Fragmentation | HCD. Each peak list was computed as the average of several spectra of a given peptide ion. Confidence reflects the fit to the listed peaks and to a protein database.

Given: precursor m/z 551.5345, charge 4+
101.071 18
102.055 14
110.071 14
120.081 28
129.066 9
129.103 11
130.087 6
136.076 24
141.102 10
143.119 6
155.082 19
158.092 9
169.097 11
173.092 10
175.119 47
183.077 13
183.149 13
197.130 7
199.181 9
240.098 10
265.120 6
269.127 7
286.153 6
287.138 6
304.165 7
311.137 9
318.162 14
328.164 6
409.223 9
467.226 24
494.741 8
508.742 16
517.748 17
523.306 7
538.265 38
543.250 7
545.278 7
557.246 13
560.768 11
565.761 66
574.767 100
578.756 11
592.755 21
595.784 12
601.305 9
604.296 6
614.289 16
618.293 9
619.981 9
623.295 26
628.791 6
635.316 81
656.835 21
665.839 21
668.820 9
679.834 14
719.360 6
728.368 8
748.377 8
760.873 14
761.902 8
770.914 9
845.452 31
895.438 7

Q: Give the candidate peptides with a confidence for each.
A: EAQQLLALENPLPLPAYER plus a potassium ion in place of a proton (+37.956 Da), site not determined (almost certain)

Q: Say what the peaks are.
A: 635.316 = y5, 175.119 = y1, 538.265 = y4, 845.452 = y7, 467.226 = y3, 136.076 = imm. Y, 101.071 = imm. Q, 102.055 = a1, 318.162 = y5 2+, 760.873 = y13 2+, 183.077 = b2-H2O, 173.092 = a2, 311.137 = b3-H2O, 158.092 = y1-NH3, 668.820 = y11 2+, 618.293 = y5-NH3, 304.165 = y2, 287.138 = y2-NH3, 328.164 = int AQQ, 286.153 = y2-H2O

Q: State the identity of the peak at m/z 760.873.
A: The ion y13 2+ accounts for m/z 760.873: the last 13 residues (ALENPLPLPAYER), charge 2+.